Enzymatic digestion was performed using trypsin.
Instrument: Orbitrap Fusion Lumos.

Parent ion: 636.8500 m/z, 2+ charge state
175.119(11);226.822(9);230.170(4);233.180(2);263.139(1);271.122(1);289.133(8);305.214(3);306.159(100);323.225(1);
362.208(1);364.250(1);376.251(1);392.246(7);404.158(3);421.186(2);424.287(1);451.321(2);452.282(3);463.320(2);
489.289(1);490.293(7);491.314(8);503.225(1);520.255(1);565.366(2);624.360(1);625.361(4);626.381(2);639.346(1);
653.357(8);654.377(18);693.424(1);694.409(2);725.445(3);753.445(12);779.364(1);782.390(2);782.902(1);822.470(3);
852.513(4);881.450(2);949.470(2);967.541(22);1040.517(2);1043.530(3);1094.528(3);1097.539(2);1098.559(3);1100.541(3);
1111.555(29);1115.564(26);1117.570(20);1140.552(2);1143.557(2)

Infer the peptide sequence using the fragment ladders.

Precursor m/z 636.8500, charge 2+, neutral mass 1271.685 Da.

y-ion series, C-terminus onward, starting at 19.018 (water plus a proton):
y1 175.119: +156.101 = R
y2 306.159: +131.040 = M
y3 421.186: +115.027 = D
y4 520.255: +99.069 = V
y6 782.390: +262.135 = a gap, perhaps V + Y
y7 881.450: +99.060 = V
Beyond the last y ion, up to the whole peptide (MH+): 391.24 = S with the terminal +304.21

b series, N-terminal residue first, counted from a proton (1.007):
b1 392.246: +391.239 = S with the terminal +304.21
b2 491.314: +99.068 = V
b3 654.377: +163.063 = Y
b4 753.445: +99.068 = V
b5 852.513: +99.068 = V
b6 967.541: +115.028 = D
Step from the last b ion to MH+ less water: 287.14 = a gap, perhaps M + R, or T + W

This spectrum was matched to [+304.2071]-SVYVVDMR, which has a computed mass of 1271.687 Da.

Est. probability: 0.99
Fragment annotation:
175.119 → y1
306.159 → y2
421.186 → y3
520.255 → y4
782.390 → y6
881.450 → y7
392.246 → b1
491.314 → b2
654.377 → b3
753.445 → b4
852.513 → b5
967.541 → b6
289.133 → y2-NH3
404.158 → y3-NH3
503.225 → y4-NH3
364.250 → a1
463.320 → a2
626.381 → a3
263.139 → internal-VY
362.208 → internal-VYV
305.214 → tag ion